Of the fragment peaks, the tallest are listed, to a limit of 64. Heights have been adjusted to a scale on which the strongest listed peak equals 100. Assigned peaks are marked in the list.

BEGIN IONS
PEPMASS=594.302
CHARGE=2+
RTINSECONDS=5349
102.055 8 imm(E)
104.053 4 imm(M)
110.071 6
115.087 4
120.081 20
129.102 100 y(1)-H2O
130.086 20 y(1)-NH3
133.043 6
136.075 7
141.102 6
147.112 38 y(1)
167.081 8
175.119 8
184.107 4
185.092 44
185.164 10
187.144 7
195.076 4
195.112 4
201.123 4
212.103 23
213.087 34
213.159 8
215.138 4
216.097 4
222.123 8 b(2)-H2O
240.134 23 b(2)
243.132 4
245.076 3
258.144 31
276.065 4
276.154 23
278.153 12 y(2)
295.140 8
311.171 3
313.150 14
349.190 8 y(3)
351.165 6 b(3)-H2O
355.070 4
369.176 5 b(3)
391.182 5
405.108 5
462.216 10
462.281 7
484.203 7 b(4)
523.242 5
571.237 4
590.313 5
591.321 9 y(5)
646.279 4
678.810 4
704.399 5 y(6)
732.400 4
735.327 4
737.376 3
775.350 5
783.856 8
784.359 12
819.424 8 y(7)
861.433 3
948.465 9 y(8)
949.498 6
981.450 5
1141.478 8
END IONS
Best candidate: [Gln->pyro-Glu]-QKEDLELAMK
Match confidence: high
Theoretical neutral mass: 1186.5904 Da; Explained intensity: 40%; Protein match: Serine/threonine-protein kinase 10 (STK10, O94804); Protein positions: 702-711; Precursor neutral mass: 1186.589 Da

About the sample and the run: organism=Homo sapiens. The sample: strain: primary erythroid progenitor (CFU-E) cells; material: whole cell lysate; clinical group: healthy donor; treatment: unstimulated, growth factor deprived; method: label-free LC-MS/MS, Q Exactive. The peptides come from proteins digested with trypsin. Precursors were fragmented using HCD.